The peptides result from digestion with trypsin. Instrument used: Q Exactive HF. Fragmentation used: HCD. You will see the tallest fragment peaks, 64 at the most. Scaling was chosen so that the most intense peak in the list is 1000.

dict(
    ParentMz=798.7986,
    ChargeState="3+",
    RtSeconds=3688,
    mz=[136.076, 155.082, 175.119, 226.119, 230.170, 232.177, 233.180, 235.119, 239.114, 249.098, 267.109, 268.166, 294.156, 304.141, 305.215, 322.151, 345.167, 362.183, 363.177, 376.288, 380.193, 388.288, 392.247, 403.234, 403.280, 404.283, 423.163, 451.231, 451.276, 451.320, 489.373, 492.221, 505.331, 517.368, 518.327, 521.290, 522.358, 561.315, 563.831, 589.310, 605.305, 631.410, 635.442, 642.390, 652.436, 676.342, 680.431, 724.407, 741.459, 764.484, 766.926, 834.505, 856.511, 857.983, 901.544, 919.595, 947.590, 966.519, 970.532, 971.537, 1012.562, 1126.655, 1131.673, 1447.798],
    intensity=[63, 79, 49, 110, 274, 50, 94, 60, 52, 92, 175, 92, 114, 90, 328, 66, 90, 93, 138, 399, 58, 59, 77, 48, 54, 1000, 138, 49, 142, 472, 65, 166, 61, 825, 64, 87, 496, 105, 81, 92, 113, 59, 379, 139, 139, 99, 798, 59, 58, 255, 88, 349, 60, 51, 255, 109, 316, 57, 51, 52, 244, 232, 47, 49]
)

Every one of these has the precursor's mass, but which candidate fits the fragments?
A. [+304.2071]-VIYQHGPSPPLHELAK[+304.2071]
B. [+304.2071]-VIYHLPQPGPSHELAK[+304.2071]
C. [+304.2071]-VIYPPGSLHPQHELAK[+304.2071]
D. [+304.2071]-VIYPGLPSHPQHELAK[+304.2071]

Candidate D: [+304.2071]-VIYPGLPSHPQHELAK[+304.2071].

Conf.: firm, 99%
Peaks accounted for: 136.076: immonium Y, 155.082: int. PG, 226.119: int. PQ, 235.119: int. HP, 239.114: int. HE-CO, 249.098: int. HE-H2O, 267.109: int. HE, 268.166: int. PGL, 304.141: int. PSH-H2O, 305.215: intact tag, 322.151: int. PSH, 362.183: int. HEL-H2O, 363.177: int. HPQ, 376.288: a1, 380.193: int. HEL, 404.283: b1, 451.231: int. HELA, 451.276: y5^2+, 451.320: y1, 489.373: a2, 492.221: int. PQHE, 505.331: y2-NH3, 517.368: b2, 522.358: y2, 563.831: y7^2+, 589.310: int. PGLPSH, 605.305: int. PQHEL, 635.442: y3, 652.436: a3, 676.342: int. PQHELA, 680.431: b3, 724.407: y10^2+, 764.484: y4, 834.505: b5, 857.983: y13^2+, 901.544: y5, 919.595: a6, 947.590: b6, 1126.655: y7, 1131.673: b8, 1447.798: y10